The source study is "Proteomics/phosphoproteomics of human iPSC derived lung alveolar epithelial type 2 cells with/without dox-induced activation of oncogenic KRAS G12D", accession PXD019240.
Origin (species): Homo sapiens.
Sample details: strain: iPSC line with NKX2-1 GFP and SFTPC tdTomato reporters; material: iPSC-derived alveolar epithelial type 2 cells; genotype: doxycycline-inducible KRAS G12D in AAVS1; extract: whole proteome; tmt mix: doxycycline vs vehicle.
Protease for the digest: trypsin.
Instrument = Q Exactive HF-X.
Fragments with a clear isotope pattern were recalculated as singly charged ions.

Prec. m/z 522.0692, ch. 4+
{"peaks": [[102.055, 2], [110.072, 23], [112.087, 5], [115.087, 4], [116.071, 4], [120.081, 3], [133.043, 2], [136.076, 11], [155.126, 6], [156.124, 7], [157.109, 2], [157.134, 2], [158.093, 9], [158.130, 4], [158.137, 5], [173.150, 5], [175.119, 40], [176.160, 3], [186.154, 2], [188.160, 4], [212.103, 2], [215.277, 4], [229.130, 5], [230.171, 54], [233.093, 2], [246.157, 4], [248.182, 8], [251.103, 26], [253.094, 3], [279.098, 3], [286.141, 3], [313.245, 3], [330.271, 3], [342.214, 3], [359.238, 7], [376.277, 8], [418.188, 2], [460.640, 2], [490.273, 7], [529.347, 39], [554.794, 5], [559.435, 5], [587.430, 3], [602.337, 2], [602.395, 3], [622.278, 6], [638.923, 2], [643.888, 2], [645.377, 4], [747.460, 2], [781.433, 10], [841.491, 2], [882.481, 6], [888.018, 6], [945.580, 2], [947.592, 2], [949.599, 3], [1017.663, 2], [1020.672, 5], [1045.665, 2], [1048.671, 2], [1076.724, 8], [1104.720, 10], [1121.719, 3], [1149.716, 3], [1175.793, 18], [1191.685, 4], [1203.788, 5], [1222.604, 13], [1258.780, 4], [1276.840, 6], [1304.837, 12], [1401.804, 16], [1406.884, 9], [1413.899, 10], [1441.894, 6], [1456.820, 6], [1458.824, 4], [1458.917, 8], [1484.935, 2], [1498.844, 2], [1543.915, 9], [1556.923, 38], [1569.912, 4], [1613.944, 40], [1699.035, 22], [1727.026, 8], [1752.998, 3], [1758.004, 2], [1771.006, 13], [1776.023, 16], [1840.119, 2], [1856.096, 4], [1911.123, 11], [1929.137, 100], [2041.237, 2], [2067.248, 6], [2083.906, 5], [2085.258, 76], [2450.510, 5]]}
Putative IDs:
1. (tmt)-K(tmt)C(cam)K(tmt)VTHDGILAR | 99%
Mods: a TMT 6/10/11-plex tag on the N-terminus, a TMT 6/10/11-plex tag on K1, carbamidomethylation on C2 and a TMT 6/10/11-plex tag on K3; Molecular formula: C83[13C]12H164N23[15N]3O23S; Calculated monoisotopic mass: 2084.2497 Da; Backbone bonds with an ion: 11 of 11; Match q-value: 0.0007; From protein: Nesprin-2 (SYNE2, Q8WXH0); Observed mass: 2084.248 Da; Stretches of unproven order: none
Marked peaks:
* 2085.258 = precursor
* 230.171 = intact tag
* 1613.944 = b8
* 175.119 = y1
* 529.347 = y5
* 1556.923 = b7
* 110.072 = immonium H
* 1699.035 = a9
* 1175.793 = a4
* 1304.837 = b5
* 1104.720 = b3
* 1413.899 = a6
* 781.433 = y7
* 158.093 = y1-NH3
* 1727.026 = b9
* 1076.724 = a3
* 359.238 = y3
* 1276.840 = a5
* 882.481 = y8
* 1441.894 = b6
* 229.130 = y2-NH3
* 1203.788 = b4
* 112.087 = immonium R-NH3
* 559.435 = a1
* 246.157 = y2
* 342.214 = y3-NH3
* 602.395 = b4²⁺
* 587.430 = b1
* 286.141 = int DGI
* 747.460 = b2
* 157.109 = y1-H2O
* 1840.119 = b10
* 133.043 = immonium C(cam)
* 1498.844 = y11